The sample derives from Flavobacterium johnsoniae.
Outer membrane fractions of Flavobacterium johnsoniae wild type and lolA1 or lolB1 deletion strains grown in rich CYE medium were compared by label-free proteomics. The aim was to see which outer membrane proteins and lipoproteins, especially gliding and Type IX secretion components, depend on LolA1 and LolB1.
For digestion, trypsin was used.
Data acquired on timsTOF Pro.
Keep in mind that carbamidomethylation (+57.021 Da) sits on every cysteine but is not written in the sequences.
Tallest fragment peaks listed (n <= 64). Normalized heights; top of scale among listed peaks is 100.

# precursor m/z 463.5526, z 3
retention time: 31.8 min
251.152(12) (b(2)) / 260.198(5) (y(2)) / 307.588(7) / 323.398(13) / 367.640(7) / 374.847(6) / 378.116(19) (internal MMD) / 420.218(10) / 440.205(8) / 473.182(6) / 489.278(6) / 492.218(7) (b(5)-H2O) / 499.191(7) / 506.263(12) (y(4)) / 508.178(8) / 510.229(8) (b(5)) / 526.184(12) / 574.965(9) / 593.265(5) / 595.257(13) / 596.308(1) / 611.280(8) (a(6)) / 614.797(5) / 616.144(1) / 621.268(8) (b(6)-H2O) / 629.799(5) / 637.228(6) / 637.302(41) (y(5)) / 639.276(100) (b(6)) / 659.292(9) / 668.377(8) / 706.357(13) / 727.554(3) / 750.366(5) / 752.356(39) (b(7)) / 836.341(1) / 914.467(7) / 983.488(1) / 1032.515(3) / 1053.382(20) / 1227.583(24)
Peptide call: IHSGDEIMMDLK - 0.90
Elemental formula: C58H97N15O20S2; Mass error: -8.3 ppm; Bond coverage: 6 of 11; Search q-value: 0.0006; Stretches of unproven order: I1-H2, S3-D5, M9-D10, L11-K12